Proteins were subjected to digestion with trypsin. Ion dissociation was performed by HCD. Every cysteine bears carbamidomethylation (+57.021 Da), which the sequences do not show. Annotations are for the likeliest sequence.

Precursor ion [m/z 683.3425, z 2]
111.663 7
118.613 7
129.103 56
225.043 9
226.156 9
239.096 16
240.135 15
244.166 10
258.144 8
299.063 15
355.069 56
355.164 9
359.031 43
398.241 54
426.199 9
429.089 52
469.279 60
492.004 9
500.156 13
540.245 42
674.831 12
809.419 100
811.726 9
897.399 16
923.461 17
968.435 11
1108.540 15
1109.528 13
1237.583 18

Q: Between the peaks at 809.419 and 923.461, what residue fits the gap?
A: The residue mass of asparagine (N) is 114.043, which matches the gap of 114.042.

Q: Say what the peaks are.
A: y(2) +PK 244.166, y(4) +PG 398.241, y(5) +A 469.279, y(8) +PQD 809.419, y(9) +N 923.461, y(11) +NA 1108.540, y(12) +E 1237.583, b(2) +KE 258.144, b(8) 897.399, b(9) +A 968.435, y(1)-H2O 129.103, y(2)-H2O 226.156, b(2)-H2O 240.135, b(3)-NH3 355.164, b(4)-NH3 426.199, b(5)-NH3 540.245, precursor-NH3^2 674.831

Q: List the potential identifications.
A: {"KENANPQDAPGPK": 0.99}

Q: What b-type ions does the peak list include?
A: b2, b8 and b9.